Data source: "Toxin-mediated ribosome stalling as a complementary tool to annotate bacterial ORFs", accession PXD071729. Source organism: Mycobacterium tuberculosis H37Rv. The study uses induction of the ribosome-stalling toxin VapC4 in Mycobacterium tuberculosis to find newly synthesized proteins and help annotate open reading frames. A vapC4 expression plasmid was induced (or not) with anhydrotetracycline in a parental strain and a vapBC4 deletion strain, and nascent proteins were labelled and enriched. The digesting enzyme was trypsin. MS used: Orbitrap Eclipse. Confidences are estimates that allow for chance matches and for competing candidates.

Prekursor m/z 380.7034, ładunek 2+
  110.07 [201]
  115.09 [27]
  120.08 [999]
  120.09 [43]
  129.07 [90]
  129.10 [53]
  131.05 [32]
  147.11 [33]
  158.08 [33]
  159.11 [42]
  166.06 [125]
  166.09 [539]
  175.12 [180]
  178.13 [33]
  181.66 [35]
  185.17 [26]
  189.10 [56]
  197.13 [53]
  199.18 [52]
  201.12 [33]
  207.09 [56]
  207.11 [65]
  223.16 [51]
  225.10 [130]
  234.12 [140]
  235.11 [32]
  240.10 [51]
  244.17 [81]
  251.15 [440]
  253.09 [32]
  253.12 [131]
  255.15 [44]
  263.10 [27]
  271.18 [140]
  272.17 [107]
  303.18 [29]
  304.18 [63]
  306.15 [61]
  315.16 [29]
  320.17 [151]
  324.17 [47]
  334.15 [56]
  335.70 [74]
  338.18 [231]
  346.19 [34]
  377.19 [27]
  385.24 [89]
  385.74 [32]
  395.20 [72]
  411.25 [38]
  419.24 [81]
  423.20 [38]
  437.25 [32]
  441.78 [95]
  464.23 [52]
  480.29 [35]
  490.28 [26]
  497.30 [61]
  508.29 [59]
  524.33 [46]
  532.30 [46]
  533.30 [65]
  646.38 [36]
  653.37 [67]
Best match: IHSVASF
How sure: fairly high, 95%
Elemental formula: C35H53N9O10
Theoretical neutral mass: 759.3915 Da
Precursor mass error: +0.9 ppm
Bonds covered: 5 of 6
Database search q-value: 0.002
From protein: Transaldolase (tal, P9WG33)
Protein positions: 199-205
Species: Mycobacterium tuberculosis
Residues the ladder does not order: I1-H2
Peaks accounted for: imm(H) (110.07); imm(F) (120.08); y_1+ (166.09); internal HS-H2O (207.09); a_2+ (223.16); internal HS (225.10); y_2-H2O+ (235.11); b_2+ (251.15); y_2+ (253.12); y_6-H2O++ (315.16); b_3-H2O+ (320.17); internal HSV (324.17); b_3+ (338.18); internal HSVA (395.20); b_4-H2O+ (419.24); b_4+ (437.25); a_5+ (480.29); b_5-H2O+ (490.28); b_5+ (508.29)